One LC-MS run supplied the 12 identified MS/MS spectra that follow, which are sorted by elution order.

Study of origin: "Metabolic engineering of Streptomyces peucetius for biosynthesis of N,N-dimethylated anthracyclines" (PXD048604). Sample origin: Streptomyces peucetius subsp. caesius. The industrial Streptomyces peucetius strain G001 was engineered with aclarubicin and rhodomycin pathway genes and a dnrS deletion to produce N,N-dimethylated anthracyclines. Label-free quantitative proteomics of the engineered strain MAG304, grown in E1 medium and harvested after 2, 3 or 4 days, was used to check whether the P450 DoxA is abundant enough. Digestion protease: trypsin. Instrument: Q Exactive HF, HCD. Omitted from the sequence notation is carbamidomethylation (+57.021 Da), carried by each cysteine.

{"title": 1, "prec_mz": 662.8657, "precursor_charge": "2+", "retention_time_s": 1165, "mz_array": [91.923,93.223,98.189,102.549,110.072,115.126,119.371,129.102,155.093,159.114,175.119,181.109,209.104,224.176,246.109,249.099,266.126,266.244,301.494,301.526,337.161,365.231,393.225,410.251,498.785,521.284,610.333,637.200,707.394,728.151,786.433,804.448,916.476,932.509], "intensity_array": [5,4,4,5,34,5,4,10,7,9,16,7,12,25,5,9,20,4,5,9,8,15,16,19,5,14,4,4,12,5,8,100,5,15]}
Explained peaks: 175.119 y1 +R | 707.394 y6 | 804.448 y7 +P | 932.509 y8 +Q | 393.225 b4 | 521.284 b5 +Q | 365.231 a4 | 181.109 int(AH-CO) | 209.104 int(AH) | 266.126 int(HQ) | 337.161 int(AHQ) | 110.072 H immonium
Peptide matches:
1. LAAHQPPGQLHR (very likely)
Error: +0.6 ppm

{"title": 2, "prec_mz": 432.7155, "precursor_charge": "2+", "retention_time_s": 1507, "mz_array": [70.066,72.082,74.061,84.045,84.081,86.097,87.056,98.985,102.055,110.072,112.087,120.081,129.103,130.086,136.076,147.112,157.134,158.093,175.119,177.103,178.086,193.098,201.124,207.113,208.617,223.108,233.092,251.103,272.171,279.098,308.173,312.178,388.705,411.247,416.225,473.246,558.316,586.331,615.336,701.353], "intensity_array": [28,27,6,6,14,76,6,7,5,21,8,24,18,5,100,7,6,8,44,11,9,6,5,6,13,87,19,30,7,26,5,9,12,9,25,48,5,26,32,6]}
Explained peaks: 175.119 y1 +R | 416.225 y4 +PGS | 208.617 y4^2 | 473.246 y5 +G | 586.331 y6 +I | 701.353 y7 +D | 279.098 b2 +YD | 158.093 y1-NH3 | 251.103 a2 | 70.066 P immonium | 86.097 L/I immonium | 112.087 R-NH3 immonium | 136.076 Y immonium
Peptide matches:
1. YDIGPGSR (near certain)
Error: +3.1 ppm

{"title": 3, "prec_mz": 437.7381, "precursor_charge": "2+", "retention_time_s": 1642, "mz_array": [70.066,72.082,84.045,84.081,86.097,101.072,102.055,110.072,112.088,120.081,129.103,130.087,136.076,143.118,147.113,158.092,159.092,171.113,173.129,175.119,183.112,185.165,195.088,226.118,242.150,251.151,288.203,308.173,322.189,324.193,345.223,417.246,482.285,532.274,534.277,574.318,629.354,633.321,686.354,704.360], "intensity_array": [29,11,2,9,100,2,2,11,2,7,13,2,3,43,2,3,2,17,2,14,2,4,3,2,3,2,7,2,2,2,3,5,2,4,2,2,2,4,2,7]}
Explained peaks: 175.119 y1 +R | 288.203 y2 +I | 417.246 y3 +E | 532.274 y4 +D | 633.321 y5 +T | 704.360 y6 +A | 171.113 b2 +GL | 242.150 b3 +A | 158.092 y1-NH3 | 686.354 y6-H2O | 143.118 a2 | 84.045 E-H2O immonium | 86.097 L/I immonium | 102.055 E immonium | 112.088 R-NH3 immonium
Peptide matches:
1. GLATDEIR (near certain)
Error: +6.9 ppm

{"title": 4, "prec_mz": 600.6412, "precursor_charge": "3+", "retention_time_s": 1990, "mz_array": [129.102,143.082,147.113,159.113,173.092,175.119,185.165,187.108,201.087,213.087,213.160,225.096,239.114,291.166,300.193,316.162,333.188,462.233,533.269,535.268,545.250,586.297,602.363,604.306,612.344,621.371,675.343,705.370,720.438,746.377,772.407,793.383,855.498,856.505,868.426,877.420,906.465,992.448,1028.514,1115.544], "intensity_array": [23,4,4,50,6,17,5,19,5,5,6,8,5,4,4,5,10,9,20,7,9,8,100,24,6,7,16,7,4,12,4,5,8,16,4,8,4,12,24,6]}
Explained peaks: 175.119 y1 +R | 333.188 y3 +AS | 462.233 y4 +E | 533.269 y5 +A | 604.306 y6 +A | 675.343 y7 +A | 746.377 y8 +A | 1028.514 y11 +PGQ | 1115.544 y12 +S | 187.108 b2 +SV | 300.193 b3 +L | 772.407 b7 | 316.162 y3-NH3 | 586.297 y6-H2O | 159.113 a2 | 143.082 int(AA) | 173.092 int(AE-CO) | 185.165 int(VL-CO) | 201.087 int(AE) | 213.160 int(VL) | 239.114 int(TH)
Peptide matches:
1. SVLFTHSPGQAAAAEASR (near certain)
Error: +3.1 ppm

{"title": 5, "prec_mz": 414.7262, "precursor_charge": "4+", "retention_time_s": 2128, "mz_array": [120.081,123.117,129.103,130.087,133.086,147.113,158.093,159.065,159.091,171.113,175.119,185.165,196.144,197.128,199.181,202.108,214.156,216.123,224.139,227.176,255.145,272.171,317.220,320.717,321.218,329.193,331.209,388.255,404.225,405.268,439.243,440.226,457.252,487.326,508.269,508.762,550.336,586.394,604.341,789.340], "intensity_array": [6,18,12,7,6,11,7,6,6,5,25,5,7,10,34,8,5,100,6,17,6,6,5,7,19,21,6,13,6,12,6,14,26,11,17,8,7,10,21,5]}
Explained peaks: 175.119 y1 +R | 272.171 y2 +P | 329.193 y3 +G | 457.252 y4 +Q | 227.176 b2 +LL | 158.093 y1-NH3 | 255.145 y2-NH3 | 439.243 y4-H2O | 440.226 y4-NH3 | 199.181 a2 | 159.091 W immonium
Peptide matches:
1. LLVHHWDNALQGPR (very likely)
Error: +3.9 ppm
Probable second peptide in the scan: QLVVAGIK, charge 2, m/z 414.27; its peaks: 147.113 y1 | 317.220 y3 | 388.255 y4 | 487.326 y5 | 586.394 y6

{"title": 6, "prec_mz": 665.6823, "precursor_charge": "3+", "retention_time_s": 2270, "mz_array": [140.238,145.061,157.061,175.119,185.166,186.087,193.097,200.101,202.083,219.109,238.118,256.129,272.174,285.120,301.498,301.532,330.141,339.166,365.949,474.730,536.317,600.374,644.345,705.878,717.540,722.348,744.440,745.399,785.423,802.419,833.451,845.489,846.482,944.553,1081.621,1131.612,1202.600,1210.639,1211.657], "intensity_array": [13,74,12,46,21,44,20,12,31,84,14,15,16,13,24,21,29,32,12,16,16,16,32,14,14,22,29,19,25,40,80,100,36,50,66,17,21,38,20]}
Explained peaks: 175.119 y1 +R | 744.440 y7 | 845.489 y8 +T | 944.553 y9 +V | 1081.621 y10 +H | 833.451 y16^2 | 145.061 b2 +SG | 202.083 b3 +G | 330.141 b4 +Q | 186.087 int(GQ) | 200.101 int(AQ) | 238.118 int(PSA-H2O) | 256.129 int(PSA)
Peptide matches:
1. SGGQPSATVEHVTGAQSLIR (near certain)
Error: +3.5 ppm

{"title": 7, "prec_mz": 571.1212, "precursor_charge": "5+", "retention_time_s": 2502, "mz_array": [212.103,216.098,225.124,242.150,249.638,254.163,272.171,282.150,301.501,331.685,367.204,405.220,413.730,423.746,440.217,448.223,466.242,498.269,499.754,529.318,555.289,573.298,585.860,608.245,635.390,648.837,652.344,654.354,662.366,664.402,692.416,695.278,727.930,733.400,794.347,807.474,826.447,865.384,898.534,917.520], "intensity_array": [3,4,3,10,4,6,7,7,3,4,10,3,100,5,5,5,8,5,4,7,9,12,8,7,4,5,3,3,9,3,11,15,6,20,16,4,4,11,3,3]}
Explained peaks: 573.298 y5 | 826.447 y7 +PR | 413.730 y7^2 | 499.754 y9^2 +GD | 648.837 y12^2 +GQI | 242.150 b2 +LQ | 529.318 b10^2 | 585.860 b11^2 +L | 635.390 b12^2 +V | 692.416 b14^2 +GG | 727.930 b15^2 +A | 555.289 y5-H2O | 405.220 y7-NH3^2 | 225.124 b2-NH3 | 254.163 int(RP) | 652.344 int(PRPTAE)
Peptide matches:
1. LQLAGHRPLALVGGATGQIGDPRPTAER (very likely)
Error: +4.2 ppm
Probable second peptide in the scan: HGASLPVAIAVSCSADR, charge 3, m/z 570.96; its peaks: 466.242 b5 | 608.245 y5 | 662.366 b7 | 695.278 y6 | 733.400 b8 | 794.347 y7 | 865.384 y8 | 917.520 b10

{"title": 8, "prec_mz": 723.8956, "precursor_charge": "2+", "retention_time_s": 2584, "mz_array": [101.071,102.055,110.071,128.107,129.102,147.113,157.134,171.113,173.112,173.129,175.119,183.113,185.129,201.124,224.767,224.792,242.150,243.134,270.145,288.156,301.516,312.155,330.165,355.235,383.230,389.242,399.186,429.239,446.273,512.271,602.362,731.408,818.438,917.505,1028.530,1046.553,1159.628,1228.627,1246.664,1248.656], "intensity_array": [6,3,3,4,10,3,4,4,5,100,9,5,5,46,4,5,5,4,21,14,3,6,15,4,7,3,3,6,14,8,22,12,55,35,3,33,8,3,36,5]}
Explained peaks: 175.119 y1 +R | 446.273 y4 +GTI | 602.362 y6 +GV | 731.408 y7 +E | 818.438 y8 +S | 917.505 y9 +V | 1046.553 y10 +E | 1159.628 y11 +L | 1246.664 y12 +S | 201.124 b2 +TV | 288.156 b3 +S | 1028.530 y10-H2O | 183.113 b2-H2O | 270.145 b3-H2O | 383.230 b4-H2O | 512.271 b5-H2O | 173.129 a2 | 243.134 int(LE) | 312.155 int(SLE-H2O) | 330.165 int(SLE) | 102.055 E immonium
Peptide matches:
1. TVSLEVSEGVGTIR (near certain)
Error: +2.8 ppm

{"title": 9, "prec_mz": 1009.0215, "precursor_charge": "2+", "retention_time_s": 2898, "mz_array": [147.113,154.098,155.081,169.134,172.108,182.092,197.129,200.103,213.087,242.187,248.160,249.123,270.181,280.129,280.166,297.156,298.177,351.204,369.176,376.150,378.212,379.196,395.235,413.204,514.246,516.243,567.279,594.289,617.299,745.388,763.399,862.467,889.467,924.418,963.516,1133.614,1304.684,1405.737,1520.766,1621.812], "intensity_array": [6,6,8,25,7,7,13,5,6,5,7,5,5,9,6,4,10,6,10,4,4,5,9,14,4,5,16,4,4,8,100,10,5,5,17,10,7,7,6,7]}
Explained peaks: 147.113 y1 +K | 248.160 y2 +T | 567.279 y5 +GDF | 763.399 y7 +PV | 862.467 y8 +V | 963.516 y9 +T | 1133.614 y11 +GI | 1304.684 y13 +GN | 1405.737 y14 +T | 1520.766 y15 +D | 1621.812 y16 +T | 200.103 b2 +QA | 297.156 b3 +P | 745.388 y7-H2O | 182.092 b2-H2O | 280.129 b3-NH3 | 378.212 b4-H2O | 379.196 b4-NH3 | 594.289 b6-H2O | 172.108 a2 | 169.134 int(PV-CO) | 197.129 int(PV) | 249.123 int(FT) | 280.166 int(PVT-H2O) | 298.177 int(PVT) | 369.176 int(PVGD) | 413.204 int(PVTD) | 516.243 int(PVGDF)
Peptide matches:
1. QAPVTDTGNGITVPVGDFTK (near certain)
Error: +6.0 ppm

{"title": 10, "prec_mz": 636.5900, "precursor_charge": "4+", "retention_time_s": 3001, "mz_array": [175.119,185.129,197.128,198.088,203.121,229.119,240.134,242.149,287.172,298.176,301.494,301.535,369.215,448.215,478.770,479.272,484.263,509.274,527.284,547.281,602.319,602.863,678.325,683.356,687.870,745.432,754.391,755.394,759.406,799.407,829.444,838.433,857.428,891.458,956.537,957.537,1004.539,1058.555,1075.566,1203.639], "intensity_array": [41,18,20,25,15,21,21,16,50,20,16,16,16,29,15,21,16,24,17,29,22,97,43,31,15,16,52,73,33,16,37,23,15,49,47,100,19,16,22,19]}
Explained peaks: 175.119 y1 +R | 484.263 y4 +HAT | 683.356 y6 +AQ | 754.391 y7 +A | 891.458 y8 +H | 1004.539 y9 +L | 1075.566 y10 +A | 1203.639 y11 +Q | 602.319 y11^2 | 759.406 y15^2 | 838.433 y17^2 +GT | 298.176 b3 +TPV | 369.215 b4 +A | 527.284 b6 +SA | 755.394 b8 +LD | 1058.555 y10-NH3 | 829.444 y17-H2O^2 | 509.274 b6-H2O | 185.129 int(AL) | 197.128 int(PV) | 229.119 int(LD) | 242.149 int(IQ)
Peptide matches:
1. TPVASALDLGTGSGIQALHAAQHATR (near certain)
Error: +2.2 ppm

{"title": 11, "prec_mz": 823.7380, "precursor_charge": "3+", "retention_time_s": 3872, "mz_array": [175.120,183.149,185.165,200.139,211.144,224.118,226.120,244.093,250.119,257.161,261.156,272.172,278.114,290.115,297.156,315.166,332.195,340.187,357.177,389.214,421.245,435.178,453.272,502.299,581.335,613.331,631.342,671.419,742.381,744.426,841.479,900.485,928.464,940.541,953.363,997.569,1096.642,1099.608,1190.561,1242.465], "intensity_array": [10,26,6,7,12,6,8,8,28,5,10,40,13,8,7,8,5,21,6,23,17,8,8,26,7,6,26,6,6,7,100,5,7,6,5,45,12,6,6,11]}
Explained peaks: 261.156 y2 +NK | 332.195 y3 +A | 389.214 y4 +G | 502.299 y5 +L | 631.342 y6 +E | 744.426 y7 +I | 841.479 y8 +P | 421.245 y8^2 | 940.541 y9 +V | 997.569 y10 +G | 1096.642 y11 +V | 278.114 b2 +NY | 953.363 b8 | 315.166 y3-NH3 | 613.331 y6-H2O | 1242.465 b11-H2O | 250.119 a2 | 183.149 int(PI-CO) | 211.144 int(PI) | 340.187 int(PIE) | 453.272 int(PIEL) | 581.335 int(PIELGA)
Peptide matches:
1. NYDGSWTEYGSLVGVPIELGANK (near certain)
Error: +2.5 ppm

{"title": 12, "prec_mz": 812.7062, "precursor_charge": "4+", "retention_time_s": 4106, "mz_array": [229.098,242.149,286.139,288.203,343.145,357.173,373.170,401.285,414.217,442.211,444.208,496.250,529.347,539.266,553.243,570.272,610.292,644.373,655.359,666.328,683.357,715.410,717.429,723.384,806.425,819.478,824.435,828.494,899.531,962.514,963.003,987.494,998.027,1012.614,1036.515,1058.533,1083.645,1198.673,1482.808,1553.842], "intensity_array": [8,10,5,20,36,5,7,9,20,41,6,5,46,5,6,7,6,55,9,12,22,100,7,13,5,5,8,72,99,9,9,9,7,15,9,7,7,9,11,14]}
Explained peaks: 288.203 y2 +IR | 401.285 y3 +L | 529.347 y4 +Q | 644.373 y5 +D | 715.410 y6 +A | 828.494 y7 +L | 899.531 y8 +A | 1012.614 y9 +I | 1083.645 y10 +A | 1198.673 y11 +D | 242.149 b3 +AGI | 683.357 b7 | 666.328 b7-NH3 | 655.359 a7 | 229.098 int(PM) | 286.139 int(GLD) | 343.145 int(PMN) | 373.170 int(SGLD) | 442.211 int(PMNV) | 539.266 int(PMNVP)
Peptide matches:
1. AGIPMNVPALTINKVCLSGLDAIALADQLIR (very likely)
Error: +3.8 ppm